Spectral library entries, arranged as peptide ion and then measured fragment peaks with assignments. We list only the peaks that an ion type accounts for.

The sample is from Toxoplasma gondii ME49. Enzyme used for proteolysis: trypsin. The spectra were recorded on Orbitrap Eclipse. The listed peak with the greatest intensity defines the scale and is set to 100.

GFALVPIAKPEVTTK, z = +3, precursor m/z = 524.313
1) mz=120.081, I=64, annotation=immonium F
2) mz=129.102, I=14, annotation=y1-H2O+
3) mz=130.086, I=3, annotation=y1-NH3+
4) mz=147.113, I=7, annotation=y1+
5) mz=157.134, I=15, annotation=AL-CO internal
6) mz=169.134, I=3, annotation=VP-CO internal
7) mz=173.129, I=4, annotation=VT-CO internal
8) mz=177.103, I=100, annotation=a2+
9) mz=183.149, I=26, annotation=PI-CO internal
10) mz=185.129, I=32, annotation=AL internal
11) mz=185.165, I=10, annotation=LV-CO internal
12) mz=191.117, I=2, annotation=FA-CO internal
13) mz=197.129, I=3, annotation=VP internal
14) mz=200.139, I=10, annotation=AK internal
15) mz=201.124, I=3, annotation=VT internal
16) mz=205.097, I=39, annotation=b2+
17) mz=211.145, I=17, annotation=PI internal
18) mz=213.160, I=4, annotation=LV internal
19) mz=219.114, I=2, annotation=FA internal
20) mz=227.103, I=3, annotation=PE internal
21) mz=248.161, I=8, annotation=y2+
22) mz=276.135, I=29, annotation=b3+
23) mz=282.182, I=14, annotation=PIA internal
24) mz=284.197, I=4, annotation=ALV internal
25) mz=326.174, I=5, annotation=PEV internal
26) mz=349.209, I=6, annotation=y3+
27) mz=389.219, I=5, annotation=b4+
28) mz=410.277, I=6, annotation=PIAK internal
29) mz=427.219, I=3, annotation=PEVT internal
30) mz=448.277, I=4, annotation=y4+
31) mz=493.798, I=6, annotation=y9++
32) mz=518.637, I=3, annotation=parent-NH3+++
33) mz=533.321, I=3, annotation=y10-H2O++
34) mz=533.821, I=4, annotation=y10-H2O++ iso1
35) mz=542.325, I=94, annotation=y10++
36) mz=591.859, I=11, annotation=y11++
37) mz=592.360, I=13, annotation=y11++ iso1
38) mz=656.362, I=3, annotation=y6-H2O+
39) mz=674.371, I=47, annotation=y6+
40) mz=683.918, I=4, annotation=y13++
41) mz=802.465, I=12, annotation=y7+
42) mz=855.489, I=3, annotation=y8-H2O+
43) mz=873.502, I=40, annotation=y8+
44) mz=986.581, I=11, annotation=y9+
45) mz=1065.627, I=3, annotation=y10-H2O+
46) mz=1083.637, I=41, annotation=y10+
Certainty: high, 99%

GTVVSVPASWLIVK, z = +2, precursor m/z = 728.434
1) mz=240.134, I=68, annotation=b3-H2O+
2) mz=246.181, I=5, annotation=y2+
3) mz=256.129, I=5, annotation=PAS internal
4) mz=258.145, I=22, annotation=b3+
5) mz=268.166, I=9, annotation=VPA internal
6) mz=329.219, I=9, annotation=a4+
7) mz=357.214, I=9, annotation=b4+
8) mz=359.265, I=8, annotation=y3+
9) mz=387.204, I=5, annotation=SWL internal
10) mz=426.235, I=36, annotation=b5-H2O+
11) mz=442.211, I=9, annotation=PASW internal
12) mz=444.247, I=6, annotation=b5+
13) mz=472.349, I=6, annotation=y4+
14) mz=525.302, I=11, annotation=b6-H2O+
15) mz=555.294, I=27, annotation=PASWL internal
16) mz=668.377, I=18, annotation=PASWLI internal
17) mz=745.463, I=5, annotation=y6+
18) mz=913.551, I=100, annotation=y8+
19) mz=1012.617, I=9, annotation=y9+
20) mz=1099.650, I=28, annotation=y10+
21) mz=1198.713, I=5, annotation=y11+
Certainty: high, 99%

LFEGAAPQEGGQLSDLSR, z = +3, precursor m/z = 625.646
1) mz=120.081, I=55, annotation=immonium F
2) mz=158.092, I=29, annotation=y1-NH3+
3) mz=175.119, I=39, annotation=y1+
4) mz=186.088, I=21, annotation=GQ internal
5) mz=201.123, I=15, annotation=LS internal
6) mz=226.119, I=60, annotation=PQ internal
7) mz=233.165, I=48, annotation=a2+
8) mz=261.160, I=21, annotation=b2+
9) mz=337.151, I=14, annotation=PQE-H2O internal
10) mz=355.160, I=27, annotation=PQE internal
11) mz=375.237, I=45, annotation=y3+
12) mz=490.262, I=24, annotation=y4+
13) mz=561.306, I=14, annotation=a6+
14) mz=577.296, I=100, annotation=y5+
15) mz=589.299, I=23, annotation=b6+
16) mz=635.310, I=15, annotation=y12-NH3++
17) mz=643.822, I=49, annotation=y12++
18) mz=690.378, I=68, annotation=y6+
19) mz=801.404, I=12, annotation=y7-NH3+
20) mz=875.460, I=41, annotation=y8+
21) mz=932.486, I=77, annotation=y9+
22) mz=1061.525, I=55, annotation=y10+
Certainty: high, 99%

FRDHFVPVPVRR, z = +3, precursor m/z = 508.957
1) mz=110.071, I=11, annotation=immonium H
2) mz=120.081, I=64, annotation=immonium F
3) mz=169.133, I=25, annotation=VP-CO internal
4) mz=175.119, I=45, annotation=y1+
5) mz=197.128, I=11, annotation=VP internal
6) mz=264.174, I=49, annotation=y4++
7) mz=278.635, I=15, annotation=b4++
8) mz=287.151, I=6, annotation=b2-NH3+
9) mz=352.169, I=66, annotation=b5++
10) mz=353.229, I=11, annotation=PVR internal
11) mz=362.235, I=67, annotation=y6++
12) mz=401.704, I=51, annotation=b6++
13) mz=411.769, I=6, annotation=y7++
14) mz=419.203, I=16, annotation=b3+
15) mz=450.230, I=19, annotation=b7++
16) mz=499.764, I=7, annotation=b8++
17) mz=503.280, I=23, annotation=parent-NH3+++
18) mz=527.341, I=100, annotation=y4+
19) mz=549.350, I=14, annotation=PVPVR internal
20) mz=553.833, I=20, annotation=y9++
21) mz=556.263, I=82, annotation=b4+
22) mz=611.347, I=12, annotation=y10++
23) mz=626.410, I=7, annotation=y5+
24) mz=675.339, I=17, annotation=a5+
25) mz=675.876, I=8, annotation=b11++
26) mz=703.331, I=48, annotation=b5+
27) mz=706.435, I=24, annotation=y6-NH3+
28) mz=723.461, I=77, annotation=y6+
29) mz=774.402, I=38, annotation=a6+
30) mz=785.377, I=6, annotation=b6-NH3+
31) mz=802.400, I=80, annotation=b6+
32) mz=970.523, I=11, annotation=a8+
33) mz=998.523, I=7, annotation=b8+
Certainty: high, 99%

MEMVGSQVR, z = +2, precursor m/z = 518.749
1) mz=84.044, I=3, annotation=immonium E-H2O
2) mz=101.071, I=2, annotation=immonium Q
3) mz=102.055, I=2, annotation=immonium E
4) mz=104.053, I=33, annotation=immonium M
5) mz=112.087, I=2, annotation=immonium R-NH3
6) mz=175.119, I=15, annotation=y1+
7) mz=203.121, I=12, annotation=MV-CO internal
8) mz=231.116, I=3, annotation=MV internal
9) mz=233.095, I=48, annotation=a2+
10) mz=243.081, I=2, annotation=b2-H2O+
11) mz=257.161, I=3, annotation=y2-NH3+
12) mz=261.090, I=75, annotation=b2+
13) mz=273.120, I=3, annotation=GSQ internal
14) mz=372.190, I=2, annotation=VGSQ internal
15) mz=392.131, I=14, annotation=b3+
16) mz=489.278, I=9, annotation=y4+
17) mz=528.288, I=3, annotation=y5-H2O+
18) mz=529.274, I=3, annotation=y5-NH3+
19) mz=546.299, I=93, annotation=y5+
20) mz=645.368, I=61, annotation=y6+
21) mz=758.398, I=2, annotation=y7-H2O+
22) mz=759.381, I=3, annotation=y7-NH3+
23) mz=776.407, I=100, annotation=y7+
24) mz=887.437, I=4, annotation=y8-H2O+
25) mz=905.450, I=31, annotation=y8+
Certainty: high, 99%